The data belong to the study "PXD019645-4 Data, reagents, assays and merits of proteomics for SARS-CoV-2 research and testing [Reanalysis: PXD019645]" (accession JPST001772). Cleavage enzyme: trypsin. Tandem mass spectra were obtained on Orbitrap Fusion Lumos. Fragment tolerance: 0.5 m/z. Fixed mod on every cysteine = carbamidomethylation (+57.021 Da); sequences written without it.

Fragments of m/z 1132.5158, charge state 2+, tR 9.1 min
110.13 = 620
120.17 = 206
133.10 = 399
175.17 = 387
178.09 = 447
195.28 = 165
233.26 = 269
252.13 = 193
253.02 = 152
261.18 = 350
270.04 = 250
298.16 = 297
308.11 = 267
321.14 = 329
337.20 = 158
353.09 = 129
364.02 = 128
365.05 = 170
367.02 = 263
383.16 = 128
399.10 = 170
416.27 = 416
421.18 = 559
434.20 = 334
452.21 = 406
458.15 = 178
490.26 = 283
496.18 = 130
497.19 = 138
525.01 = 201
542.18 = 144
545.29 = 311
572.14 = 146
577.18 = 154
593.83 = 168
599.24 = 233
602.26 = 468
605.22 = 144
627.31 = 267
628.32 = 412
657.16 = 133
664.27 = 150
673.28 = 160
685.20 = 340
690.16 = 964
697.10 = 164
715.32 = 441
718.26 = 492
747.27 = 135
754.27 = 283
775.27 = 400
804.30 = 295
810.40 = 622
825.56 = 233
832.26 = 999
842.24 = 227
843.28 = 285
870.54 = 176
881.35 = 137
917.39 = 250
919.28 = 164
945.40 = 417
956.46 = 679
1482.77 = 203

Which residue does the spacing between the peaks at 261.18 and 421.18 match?
That is a gap of 160.00, so it matches cysteine (C) with carbamidomethylation (residue mass 160.03).

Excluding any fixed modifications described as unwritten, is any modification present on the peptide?
Yes, record oxidation on M15.

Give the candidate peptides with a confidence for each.
IFCCHGGLSPDLQSM[+15.9949]EQIR
P(correct): 99%
Also possible: none

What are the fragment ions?
832.26: b7
110.13: immonium H
421.18: b3
718.26: b5
945.40: b8
416.27: y3
775.27: b6
175.17: y1
261.18: b2
545.29: y4
804.30: a7
233.26: a2
917.39: a8
120.17: immonium F
747.27: a6

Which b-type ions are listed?
b2, b3, b5, b6, b7 and b8.